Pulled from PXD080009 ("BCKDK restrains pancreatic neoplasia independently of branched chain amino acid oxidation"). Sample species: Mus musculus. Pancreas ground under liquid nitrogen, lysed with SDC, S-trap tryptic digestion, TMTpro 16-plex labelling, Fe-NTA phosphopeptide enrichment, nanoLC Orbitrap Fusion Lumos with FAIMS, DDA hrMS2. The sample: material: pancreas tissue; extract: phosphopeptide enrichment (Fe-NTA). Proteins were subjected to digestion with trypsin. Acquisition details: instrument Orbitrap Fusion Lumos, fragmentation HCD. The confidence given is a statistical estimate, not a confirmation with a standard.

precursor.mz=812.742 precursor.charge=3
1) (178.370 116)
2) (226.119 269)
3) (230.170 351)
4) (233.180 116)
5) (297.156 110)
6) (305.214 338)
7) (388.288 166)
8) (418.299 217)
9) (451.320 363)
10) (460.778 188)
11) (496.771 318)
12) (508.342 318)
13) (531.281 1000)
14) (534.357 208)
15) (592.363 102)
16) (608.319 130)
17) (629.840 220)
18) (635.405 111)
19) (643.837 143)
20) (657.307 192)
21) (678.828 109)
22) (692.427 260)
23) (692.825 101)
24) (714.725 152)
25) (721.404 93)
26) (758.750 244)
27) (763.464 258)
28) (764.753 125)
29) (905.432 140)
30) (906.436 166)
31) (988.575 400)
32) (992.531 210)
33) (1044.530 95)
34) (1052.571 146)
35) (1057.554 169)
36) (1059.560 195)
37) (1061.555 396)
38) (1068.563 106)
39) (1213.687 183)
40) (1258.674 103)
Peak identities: {"int. PGA": 226.119, "int. APQ": 297.156, "cleaved tag": 305.214, "b1": 418.299, "y1": 451.320, "b6^2": 496.771, "b7-H3PO4^2": 531.281, "y2-CH4SO": 534.357, "b3": 592.363, "b9-H3PO4^2": 608.319, "y3-CH4SO": 635.405, "b10-H3PO4^2": 643.837, "b9^2": 657.307, "y4-CH4SO": 692.427, "b10^2": 692.825, "b4": 721.404, "y5-CH4SO": 763.464, "y7-CH4SO": 988.575, "b6": 992.531, "y7": 1052.571, "b7-H3PO4": 1061.555, "y10-CH4SO": 1213.687}
Candidates:
1) [+304.2071]-LSSERDS[+79.9663]PGAPQAGTM[+15.9949]K[+304.2071], probability 99%
PTMs: a TMTpro tag on the N-terminus, phosphorylation on S7, oxidation on M16 and a TMTpro tag on K17
Calculated monoisotopic mass: 2435.2013 Da
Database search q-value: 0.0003
Source protein: Glutamate-rich protein 5 (Erich5, Q8K0S2)
Protein positions: 155-171
Measured neutral mass: 2435.204 Da
Order not shown by the fragments: R5-D6, S7-G9, P11-M16